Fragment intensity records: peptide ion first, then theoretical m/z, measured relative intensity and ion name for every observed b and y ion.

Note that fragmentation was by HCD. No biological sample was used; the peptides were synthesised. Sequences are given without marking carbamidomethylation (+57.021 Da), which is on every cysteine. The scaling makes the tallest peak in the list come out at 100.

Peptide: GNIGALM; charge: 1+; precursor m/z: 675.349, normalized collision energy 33
172.072 [21] <b2>
263.142 [32] <y2>
285.156 [18] <b3>
342.177 [24] <b4>
391.201 [13] <y4>
413.214 [100] <b5>
504.285 [21] <y5>
526.298 [57] <b6>

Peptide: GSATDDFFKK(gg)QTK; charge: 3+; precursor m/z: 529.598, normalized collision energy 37
145.061 [61] <b2>
147.113 [35] <y1>
216.098 [4] <b3>
248.160 [48] <y2>
317.146 [4] <b4>
373.730 [13] <y5++>
376.219 [24] <y3>
447.264 [32] <y6++>
520.798 [59] <y7++>
578.311 [73] <y8++>
618.357 [94] <y4>
635.825 [75] <y9++>
670.318 [3] <b11++>
686.349 [100] <y10++>
721.867 [46] <y11++>
746.452 [79] <y5>
893.520 [68] <y6>
1040.589 [24] <y7>
1155.616 [14] <y8>
1270.643 [10] <y9>

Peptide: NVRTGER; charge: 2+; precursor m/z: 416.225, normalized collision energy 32
175.119 [100] <y1>
214.119 [8] <b2>
304.162 [3] <y2>
309.670 [7] <y5++>
359.204 [7] <y6++>
361.183 [24] <y3>
370.220 [14] <b3>
462.231 [72] <y4>
471.267 [3] <b4>
528.289 [6] <b5>
618.332 [2] <y5>
657.331 [54] <b6>

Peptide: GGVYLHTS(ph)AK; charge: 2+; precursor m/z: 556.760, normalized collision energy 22
147.113 [16] <y1>
214.119 [56] <b3>
218.150 [33] <y2>
312.131 [3] <y5++>
368.673 [5] <y6++>
377.182 [39] <b4>
385.148 [15] <y3>
450.205 [100] <y7++>
486.196 [23] <y4>
490.266 [45] <b5>
499.739 [31] <y8++>
528.250 [9] <y9++>
623.255 [89] <y5>
627.325 [54] <b6>
728.373 [17] <b7>
736.339 [74] <y6>
895.371 [14] <b8>
899.402 [74] <y7>
966.408 [7] <b9>

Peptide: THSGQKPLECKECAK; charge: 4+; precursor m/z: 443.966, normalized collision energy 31
147.113 [18] <y1>
239.114 [51] <b2>
326.146 [10] <b3>
378.181 [14] <y3>
378.848 [31] <y9+++>
383.167 [11] <b4>
398.178 [30] <y6++>
462.699 [7] <y7++>
483.239 [7] <y12+++>
489.754 [6] <b9++>
507.223 [21] <y4>
511.226 [20] <b5>
512.250 [36] <y13+++>
519.241 [20] <y8++>
542.917 [8] <b14+++>
557.936 [10] <y14+++>
567.768 [100] <y9++>
569.769 [7] <b10++>
631.815 [8] <y10++>
639.321 [6] <b6>
795.349 [10] <y6>
924.391 [19] <y7>
1037.475 [8] <y8>

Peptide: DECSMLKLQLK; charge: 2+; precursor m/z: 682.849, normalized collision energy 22
147.113 [39] <y1>
245.077 [15] <b2>
260.197 [28] <y2>
388.255 [11] <y3>
405.107 [20] <b3>
492.139 [5] <b4>
501.340 [31] <y4>
553.254 [4] <b9++>
560.815 [100] <y9++>
623.180 [6] <b5>
625.336 [75] <y10++>
629.434 [32] <y5>
736.264 [20] <b6>
742.519 [28] <y6>
873.559 [18] <y7>
960.591 [30] <y8>
977.443 [12] <b8>
1105.502 [29] <b9>
1120.622 [20] <y9>
1218.586 [28] <b10>

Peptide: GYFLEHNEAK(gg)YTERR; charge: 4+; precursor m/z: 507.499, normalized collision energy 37
166.114 [16] <y2++>
175.119 [25] <y1>
221.092 [11] <b2>
281.159 [1] <y4++>
331.220 [12] <y2>
362.690 [2] <y5++>
368.160 [2] <b3>
473.236 [62] <y10+++>
483.759 [5] <y6++>
516.250 [6] <y11+++>
519.278 [24] <y7++>
553.945 [15] <y12+++>
561.310 [3] <y4>
583.799 [28] <y8++>
602.968 [13] <y13+++>
640.821 [100] <y9++>
709.350 [77] <y10++>
724.374 [3] <y5>
773.871 [70] <y11++>
830.414 [15] <y12++>
1037.549 [2] <y7>

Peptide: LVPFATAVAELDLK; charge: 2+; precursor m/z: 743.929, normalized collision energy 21
213.160 [4] <b2>
629.366 [3] <b6>
637.853 [100] <y12++>
688.388 [2] <y6>
787.456 [2] <y7>
959.541 [2] <y9>
1030.578 [2] <y10>
1274.699 [4] <y12>

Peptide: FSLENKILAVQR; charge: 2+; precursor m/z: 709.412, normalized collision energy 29
175.119 [29] <y1>
235.108 [20] <b2>
303.178 [36] <y2>
402.246 [40] <y3>
471.298 [21] <y8++>
473.283 [89] <y4>
477.234 [15] <b4>
535.819 [11] <y9++>
586.367 [100] <y5>
592.362 [44] <y10++>
699.451 [73] <y6>
719.372 [22] <b6>
832.456 [30] <b7>
941.589 [54] <y8>
945.540 [22] <b8>
1070.632 [42] <y9>

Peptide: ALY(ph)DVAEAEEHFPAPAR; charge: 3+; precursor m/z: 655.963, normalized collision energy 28
175.119 [7] <y1>
185.128 [19] <b2>
343.209 [8] <y3>
398.217 [9] <y7++>
428.158 [11] <b3>
462.738 [2] <y8++>
511.299 [62] <y5>
527.259 [2] <y9++>
543.185 [19] <b4>
562.778 [15] <y10++>
627.299 [22] <y11++>
642.253 [4] <b5>
654.761 [4] <b11++>
658.367 [23] <y6>
662.818 [59] <y12++>
712.352 [18] <y13++>
769.865 [32] <y14++>
795.426 [11] <y7>
842.333 [2] <b7>
860.866 [3] <b15++>
891.380 [100] <y15++>
913.370 [7] <b8>
924.469 [3] <y8>
947.922 [3] <y16++>
1124.548 [6] <y10>
1253.591 [3] <y11>
1324.628 [2] <y12>

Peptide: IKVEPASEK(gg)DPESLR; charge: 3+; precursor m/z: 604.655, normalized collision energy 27
175.119 [4] <y1>
242.186 [19] <b2>
288.203 [2] <y2>
301.169 [28] <y5++>
341.255 [9] <b3>
358.682 [3] <y6++>
375.235 [8] <y3>
470.297 [17] <b4>
479.751 [11] <y7++>
504.278 [4] <y4>
544.273 [4] <y8++>
548.803 [9] <b9++>
587.789 [10] <y9++>
601.330 [95] <y5>
606.317 [27] <b10++>
623.307 [2] <y10++>
638.387 [7] <b6>
671.833 [100] <y11++>
716.357 [33] <y6>
719.365 [2] <b12++>
725.419 [4] <b7>
736.355 [9] <y12++>
785.889 [36] <y13++>
849.936 [14] <y14++>
854.462 [7] <b8>
958.495 [8] <y7>
1087.538 [2] <y8>
1096.600 [2] <b9>
1174.570 [4] <y9>
1211.627 [9] <b10>
1245.607 [1] <y10>
1342.660 [3] <y11>

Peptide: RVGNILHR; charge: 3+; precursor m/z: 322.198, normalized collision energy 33
156.593 [7] <y2++>
175.119 [64] <y1>
213.135 [2] <y3++>
256.177 [9] <b2>
312.178 [56] <y2>
313.198 [21] <b3>
425.262 [41] <y3>
427.241 [100] <b4>
538.346 [3] <y4>
540.325 [10] <b5>
653.409 [1] <b6>

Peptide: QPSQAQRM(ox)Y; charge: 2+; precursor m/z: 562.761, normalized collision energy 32
182.081 [14] <y1>
226.119 [5] <b2>
313.151 [40] <b3>
329.117 [13] <y2>
406.690 [2] <y6++>
441.209 [2] <b4>
450.206 [7] <y7++>
472.224 [37] <b8++>
485.218 [53] <y3>
498.732 [15] <y8++>
512.246 [4] <b5>
613.276 [72] <y4>
684.313 [100] <y5>
812.372 [20] <y6>
899.404 [62] <y7>
996.457 [5] <y8>

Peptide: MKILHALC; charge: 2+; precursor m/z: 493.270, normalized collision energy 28
179.048 [100] <y1>
260.143 [28] <b2>
292.133 [20] <y2>
373.227 [20] <b3>
404.249 [10] <b7++>
427.749 [23] <y7++>
500.229 [58] <y4>
613.313 [30] <y5>
623.370 [15] <b5>
694.407 [24] <b6>
726.397 [92] <y6>
807.491 [40] <b7>
854.492 [39] <y7>